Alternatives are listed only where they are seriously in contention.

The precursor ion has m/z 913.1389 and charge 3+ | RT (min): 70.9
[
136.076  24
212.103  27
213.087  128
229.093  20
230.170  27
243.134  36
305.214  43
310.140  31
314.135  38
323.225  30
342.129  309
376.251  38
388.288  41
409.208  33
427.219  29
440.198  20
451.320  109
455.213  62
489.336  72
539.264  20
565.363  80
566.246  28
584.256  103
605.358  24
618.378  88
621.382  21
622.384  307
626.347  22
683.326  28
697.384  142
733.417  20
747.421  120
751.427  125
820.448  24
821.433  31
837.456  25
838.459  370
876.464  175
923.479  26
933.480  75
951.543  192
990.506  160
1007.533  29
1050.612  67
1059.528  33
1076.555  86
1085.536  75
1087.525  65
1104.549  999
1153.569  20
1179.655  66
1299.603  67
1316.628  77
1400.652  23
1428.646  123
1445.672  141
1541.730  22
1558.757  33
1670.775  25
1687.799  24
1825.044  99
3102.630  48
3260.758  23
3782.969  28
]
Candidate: (+304.21)-AIEEEGGNPDEIEVISEGNK(+304.21), confident, 99%
Modified residues: a TMTpro tag on the N-terminus and a TMTpro tag on K20 | Theoretical neutral mass: 2736.3951 Da | Error: -0.1 ppm | Intensity explained: 83% | Cleavages seen: 18 of 19 | Protein: Scaffold attachment factor B1 (Safb, O88453) | Protein's organism: Rattus norvegicus
Ions assigned: 212.103 -> int(NP), 213.087 -> int(PD), 229.093 -> int(GGN), 243.134 -> int(IE), 305.214 -> cleaved tag, 342.129 -> int(PDE), 376.251 -> b1, 451.320 -> y1, 455.213 -> int(PDEI), 489.336 -> b2, 565.363 -> y2, 584.256 -> int(PDEIE), 605.358 -> y3-NH3, 618.378 -> b3, 622.384 -> y3, 683.326 -> int(PDEIEV), 733.417 -> y4-H2O, 747.421 -> b4, 751.427 -> y4, 820.448 -> y5-H2O, 821.433 -> y5-NH3, 838.459 -> y5, 876.464 -> b5, 933.480 -> b6, 951.543 -> y6, 990.506 -> b7, 1050.612 -> y7, 1076.555 -> a8, 1087.525 -> b8-NH3, 1104.549 -> b8, 1179.655 -> y8, 1299.603 -> b10-NH3, 1316.628 -> b10, 1428.646 -> b11-NH3, 1445.672 -> b11, 1541.730 -> b12-NH3, 1558.757 -> b12, 1670.775 -> b13-NH3, 1687.799 -> b13

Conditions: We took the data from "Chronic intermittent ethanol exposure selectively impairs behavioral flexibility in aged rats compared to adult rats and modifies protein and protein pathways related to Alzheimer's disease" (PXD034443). The sample was obtained from Rattus norvegicus. The sample: material: hippocampus; time: aged (70 weeks old at start); tmt mix: ethanol gavage and water gavage rats; fraction: 4. enzyme=trypsin. Spectra were acquired on Q Exactive HF.